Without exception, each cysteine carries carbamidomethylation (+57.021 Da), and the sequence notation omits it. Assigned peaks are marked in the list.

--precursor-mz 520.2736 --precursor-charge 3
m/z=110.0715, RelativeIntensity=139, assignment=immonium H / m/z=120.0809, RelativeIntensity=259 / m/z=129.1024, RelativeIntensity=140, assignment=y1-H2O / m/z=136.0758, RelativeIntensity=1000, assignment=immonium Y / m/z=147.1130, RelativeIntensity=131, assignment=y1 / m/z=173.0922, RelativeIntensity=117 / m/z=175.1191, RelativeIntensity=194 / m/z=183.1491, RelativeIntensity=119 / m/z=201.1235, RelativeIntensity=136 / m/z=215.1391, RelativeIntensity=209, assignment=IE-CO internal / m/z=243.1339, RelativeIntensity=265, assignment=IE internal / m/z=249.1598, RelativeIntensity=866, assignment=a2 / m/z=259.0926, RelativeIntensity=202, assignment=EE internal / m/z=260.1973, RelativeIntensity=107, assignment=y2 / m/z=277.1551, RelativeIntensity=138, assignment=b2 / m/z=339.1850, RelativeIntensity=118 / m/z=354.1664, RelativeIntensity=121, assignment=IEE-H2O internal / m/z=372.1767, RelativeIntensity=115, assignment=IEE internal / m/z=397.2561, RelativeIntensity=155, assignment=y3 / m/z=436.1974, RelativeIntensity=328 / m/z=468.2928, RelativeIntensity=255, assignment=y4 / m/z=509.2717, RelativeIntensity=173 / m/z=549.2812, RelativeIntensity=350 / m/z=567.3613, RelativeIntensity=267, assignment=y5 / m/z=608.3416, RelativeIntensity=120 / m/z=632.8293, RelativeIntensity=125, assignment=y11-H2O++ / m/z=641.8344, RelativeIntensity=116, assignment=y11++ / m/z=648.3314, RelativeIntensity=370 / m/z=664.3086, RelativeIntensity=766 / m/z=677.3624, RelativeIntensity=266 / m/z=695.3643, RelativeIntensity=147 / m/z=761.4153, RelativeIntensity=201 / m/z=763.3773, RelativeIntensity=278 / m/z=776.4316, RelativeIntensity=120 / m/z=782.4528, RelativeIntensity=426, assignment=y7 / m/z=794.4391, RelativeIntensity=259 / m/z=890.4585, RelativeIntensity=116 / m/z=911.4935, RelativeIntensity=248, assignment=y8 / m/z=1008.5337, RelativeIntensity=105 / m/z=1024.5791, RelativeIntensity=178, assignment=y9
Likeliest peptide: YIEELESQVAHLK
Confidence in the match: 0.99
Mods: none; Elemental formula: C70H111N17O23; Monoisotopic mass: 1557.8039 Da; Precursor error: -3.1 ppm; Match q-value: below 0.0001; Protein match: ORC ubiquitin ligase 1 (Obi1, Q8K2Y0); Residues: 246-258; Organism: Mus musculus; Measured neutral mass: 1557.799 Da
Probable co-eluting peptide: VPTPNVSVVDLTCR (3+, m/z 519.61): 175.12 y1; 436.20 y3; 509.27 b5; 549.28 y4; 608.34 b6; 664.31 y5; 763.38 y6; 794.44 b8; 1008.53 b10

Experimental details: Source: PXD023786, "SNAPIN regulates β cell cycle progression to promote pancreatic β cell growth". Sample: Mus musculus. The proteins had been digested by trypsin. Measured on Orbitrap Fusion Lumos (HCD).